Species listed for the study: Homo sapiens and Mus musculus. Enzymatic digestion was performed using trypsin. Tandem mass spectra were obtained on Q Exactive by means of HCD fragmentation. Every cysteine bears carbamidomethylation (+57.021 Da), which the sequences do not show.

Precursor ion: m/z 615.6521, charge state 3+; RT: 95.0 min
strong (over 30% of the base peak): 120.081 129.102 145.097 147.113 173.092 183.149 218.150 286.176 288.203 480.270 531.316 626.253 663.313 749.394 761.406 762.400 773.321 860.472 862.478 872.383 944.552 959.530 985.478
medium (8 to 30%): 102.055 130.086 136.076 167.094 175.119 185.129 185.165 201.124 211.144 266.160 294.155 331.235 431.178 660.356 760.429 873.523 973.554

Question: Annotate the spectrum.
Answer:
  147.11 y1
  218.15 y2
  331.24 y3
  531.32 y5
  266.16 y5++
  660.36 y6
  761.41 y7
  860.47 y8
  973.55 y9
  626.25 b7
  773.32 b8
  872.38 b9
  985.48 b10
  129.10 y1-H2O
  130.09 y1-NH3
  201.12 y2-NH3
  185.13 int(AI)
  431.18 int(TEEA)
  102.06 E immonium
  120.08 F immonium

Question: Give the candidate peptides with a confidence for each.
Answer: N(+0.98)SSHAGAFVIVTEEAIAK
Estimated confidence: highly likely